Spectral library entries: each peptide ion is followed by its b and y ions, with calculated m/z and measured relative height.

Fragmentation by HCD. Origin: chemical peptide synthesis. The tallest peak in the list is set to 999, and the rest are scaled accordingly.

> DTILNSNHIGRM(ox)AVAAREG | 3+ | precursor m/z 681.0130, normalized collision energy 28
  217.082 270 b2
  330.166 256 b3
  432.220 17 y4
  443.250 76 b4
  488.753 20 y9 2+
  503.257 45 y5
  517.264 217 y10 2+
  557.293 22 b5
  573.806 99 y11 2+
  602.326 50 y6
  611.320 24 b11 2+
  642.336 127 y12 2+
  644.325 16 b6
  673.363 33 y7
  684.838 23 b12 2+
  699.357 114 y13 2+
  720.357 24 b13 2+
  742.873 371 y14 2+
  769.891 21 b14 2+
  799.894 999 y15 2+
  820.398 19 y8
  856.436 927 y16 2+
  895.427 25 b8
  912.979 242 y17 2+
  1008.511 21 b9

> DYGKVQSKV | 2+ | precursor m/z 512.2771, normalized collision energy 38
  118.086 179 y1
  246.181 538 y2
  279.098 499 b2
  282.145 27 b5 2+
  333.213 539 y3
  336.119 134 b3
  344.721 80 y6 2+
  346.174 15 b6 2+
  373.232 261 y7 2+
  453.738 51 b8 2+
  454.764 231 y8 2+
  461.272 496 y4
  464.214 177 b4
  560.340 625 y5
  563.282 437 b5
  688.435 174 y6
  691.341 132 b6
  745.457 999 y7
  778.373 96 b7
  906.468 27 b8
  908.520 20 y8

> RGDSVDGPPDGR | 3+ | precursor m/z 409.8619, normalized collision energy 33
  175.119 72 y1
  214.130 27 b2
  222.614 37 y4 2+
  232.140 709 y2
  258.132 8 b5 2+
  271.140 230 y5 2+
  299.651 6 y6 2+
  315.646 20 b6 2+
  329.157 220 b3
  347.167 91 y3
  416.189 490 b4
  444.220 999 y4
  498.723 6 b10 2+
  515.257 275 b5
  541.273 147 y5
  598.294 229 y6
  630.284 231 b6
  687.306 342 b7
  713.321 96 y7

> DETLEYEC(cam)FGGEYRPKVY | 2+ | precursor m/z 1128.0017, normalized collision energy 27
  245.077 458 b2
  346.124 859 b3
  459.209 414 b4
  506.297 714 y4
  588.251 606 b5
  662.398 250 y5
  751.314 276 b6
  825.462 348 y6
  834.380 500 y13 2+
  880.357 251 b7
  898.901 372 y14 2+
  955.443 554 y15 2+
  1005.967 699 y16 2+
  1037.465 999 b17 2+
  1068.547 942 y9
  1070.488 252 y17 2+
  1215.616 577 y10
  1375.646 491 y11
  1504.689 270 y12

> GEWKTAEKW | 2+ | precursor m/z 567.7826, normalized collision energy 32
  187.071 424 b2
  205.097 999 y1
  333.192 526 y2
  373.151 228 b3
  381.711 117 y6 2+
  462.235 137 y3
  465.738 184 b8 2+
  474.751 782 y7 2+
  501.246 140 b4
  533.272 234 y4
  602.293 266 b5
  634.320 925 y5
  673.330 320 b6
  762.414 877 y6
  802.373 674 b7
  930.468 332 b8
  948.494 761 y7

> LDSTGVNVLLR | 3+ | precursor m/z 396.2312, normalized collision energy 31
  175.119 699 y1
  201.147 51 y3 2+
  229.118 114 b2
  288.203 750 y2
  401.287 999 y3
  474.219 55 b5
  500.355 443 y4
  614.398 497 y5
  770.488 69 y7

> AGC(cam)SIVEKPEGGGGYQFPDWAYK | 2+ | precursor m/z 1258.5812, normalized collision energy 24
  147.113 34 y1
  310.176 202 y2
  376.129 39 b4
  381.213 196 y3
  489.213 168 b5
  567.293 669 y4
  588.281 285 b6
  717.324 420 b7
  779.372 664 y6
  845.419 434 b8
  900.423 120 y16 2+
  926.441 209 y7
  942.471 56 b9
  964.944 104 y17 2+
  1014.479 131 y18 2+
  1054.499 61 y8
  1068.478 37 b20 2+
  1071.514 219 b10
  1103.997 140 b21 2+
  1114.537 39 y20 2+
  1185.528 128 b22 2+
  1194.552 110 y21 2+
  1217.563 50 y9
  1223.063 30 y22 2+
  1242.578 42 b13
  1274.584 66 y10
  1299.600 28 b14
  1331.605 46 y11
  1388.627 57 y12
  1445.648 96 y13
  1462.663 48 b15
  1574.691 68 y14
  1590.722 174 b16
  1671.744 999 y15
  1737.790 324 b17
  1799.839 182 y16
  1928.881 121 y17
  1949.870 199 b19